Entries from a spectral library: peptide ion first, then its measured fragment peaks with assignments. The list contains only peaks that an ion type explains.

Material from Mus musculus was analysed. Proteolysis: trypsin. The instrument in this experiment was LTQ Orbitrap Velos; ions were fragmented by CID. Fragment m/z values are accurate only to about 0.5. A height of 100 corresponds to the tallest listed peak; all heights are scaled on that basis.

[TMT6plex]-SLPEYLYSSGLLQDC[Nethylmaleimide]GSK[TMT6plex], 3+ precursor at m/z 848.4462
376.3 21 y1
463.3 14 y2
520.3 18 y3
553.0 14 y7(2+)
655.1 100 b10-18(2+)
656.5 16 b4
720.3 42 b11(2+)
730.4 11 y4-18
748.4 29 y4
749.4 15 y4 13C
777.2 81 b12(2+)
819.4 17 b5
863.4 76 y5
864.4 30 y5 13C
898.7 18 b14(2+)
932.5 32 b6
933.4 21 b6 13C
973.4 21 y6-18
991.4 70 y6
992.5 35 y6 13C
1012.9 13 b15(2+)
1084.9 48 b17(2+)
1095.6 32 b7
1104.6 26 y7
1105.5 16 y7 13C
1439.7 12 b11
1440.6 12 b11 13C
Reliability: firm